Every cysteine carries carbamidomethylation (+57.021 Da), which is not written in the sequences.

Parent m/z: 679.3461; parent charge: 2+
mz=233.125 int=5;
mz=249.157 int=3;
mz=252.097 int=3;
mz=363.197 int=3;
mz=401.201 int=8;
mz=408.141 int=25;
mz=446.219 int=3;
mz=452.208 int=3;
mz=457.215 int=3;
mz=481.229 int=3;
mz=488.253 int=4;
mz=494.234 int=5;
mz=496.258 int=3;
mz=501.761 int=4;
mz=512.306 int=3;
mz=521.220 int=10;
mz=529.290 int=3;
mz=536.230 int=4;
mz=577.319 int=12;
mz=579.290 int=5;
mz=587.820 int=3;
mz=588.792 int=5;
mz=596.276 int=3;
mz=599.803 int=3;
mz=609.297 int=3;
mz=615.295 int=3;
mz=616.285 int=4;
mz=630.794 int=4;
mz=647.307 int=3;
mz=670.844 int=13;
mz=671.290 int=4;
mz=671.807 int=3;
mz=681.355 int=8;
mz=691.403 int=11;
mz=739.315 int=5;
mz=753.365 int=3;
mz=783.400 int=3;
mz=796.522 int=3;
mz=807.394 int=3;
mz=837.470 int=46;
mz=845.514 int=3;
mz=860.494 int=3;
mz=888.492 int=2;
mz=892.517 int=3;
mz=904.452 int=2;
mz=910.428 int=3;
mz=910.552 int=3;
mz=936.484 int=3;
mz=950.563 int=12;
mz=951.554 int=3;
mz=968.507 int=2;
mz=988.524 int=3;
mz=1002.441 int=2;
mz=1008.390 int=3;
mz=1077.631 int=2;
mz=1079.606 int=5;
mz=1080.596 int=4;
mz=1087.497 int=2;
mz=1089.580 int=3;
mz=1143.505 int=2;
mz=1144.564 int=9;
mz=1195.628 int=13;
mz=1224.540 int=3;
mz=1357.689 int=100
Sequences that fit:
- YDEIFLKTDK[+86.0368] [20%]
- YDEIFLK[+86.0368]TDK [20%]
The fragments leave the site open.
Ions assigned (best match):
mz=233.125 int=5 "n/a";
mz=249.157 int=3 "n/a";
mz=252.097 int=3 "n/a";
mz=363.197 int=3 "n/a";
mz=401.201 int=8 "n/a";
mz=408.141 int=25 "b3";
mz=446.219 int=3 "n/a";
mz=452.208 int=3 "n/a";
mz=457.215 int=3 "n/a";
mz=481.229 int=3 "n/a";
mz=488.253 int=4 "n/a";
mz=494.234 int=5 "n/a";
mz=496.258 int=3 "n/a";
mz=501.761 int=4 "n/a";
mz=512.306 int=3 "n/a";
mz=521.220 int=10 "b4";
mz=529.290 int=3 "n/a";
mz=536.230 int=4 "n/a";
mz=577.319 int=12 "y4";
mz=579.290 int=5 "n/a";
mz=587.820 int=3 "n/a";
mz=588.792 int=5 "n/a";
mz=596.276 int=3 "n/a";
mz=599.803 int=3 "n/a";
mz=609.297 int=3 "n/a";
mz=615.295 int=3 "n/a";
mz=616.285 int=4 "n/a";
mz=630.794 int=4 "n/a";
mz=647.307 int=3 "n/a";
mz=670.844 int=13 "prec-NH3 2+";
mz=671.290 int=4 "n/a";
mz=671.807 int=3 "n/a";
mz=681.355 int=8 "n/a";
mz=691.403 int=11 "n/a";
mz=739.315 int=5 "n/a";
mz=753.365 int=3 "n/a";
mz=783.400 int=3 "n/a";
mz=796.522 int=3 "n/a";
mz=807.394 int=3 "n/a";
mz=837.470 int=46 "y6";
mz=845.514 int=3 "n/a";
mz=860.494 int=3 "n/a";
mz=888.492 int=2 "n/a";
mz=892.517 int=3 "n/a";
mz=904.452 int=2 "n/a";
mz=910.428 int=3 "n/a";
mz=910.552 int=3 "n/a";
mz=936.484 int=3 "n/a";
mz=950.563 int=12 "y7";
mz=951.554 int=3 "n/a";
mz=968.507 int=2 "n/a";
mz=988.524 int=3 "n/a";
mz=1002.441 int=2 "n/a";
mz=1008.390 int=3 "n/a";
mz=1077.631 int=2 "n/a";
mz=1079.606 int=5 "y8";
mz=1080.596 int=4 "n/a";
mz=1087.497 int=2 "n/a";
mz=1089.580 int=3 "n/a";
mz=1143.505 int=2 "n/a";
mz=1144.564 int=9 "n/a";
mz=1195.628 int=13 "n/a";
mz=1224.540 int=3 "n/a";
mz=1357.689 int=100 "prec"

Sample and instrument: The sample derives from Mus musculus. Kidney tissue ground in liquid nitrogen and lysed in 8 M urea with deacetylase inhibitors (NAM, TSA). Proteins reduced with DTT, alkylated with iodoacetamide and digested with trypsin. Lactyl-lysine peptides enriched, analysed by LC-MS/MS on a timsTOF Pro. Sample details: material: kidney. enzyme=trypsin. These spectra were measured on timsTOF Pro. Note that fragments of known charge are reported as if singly charged.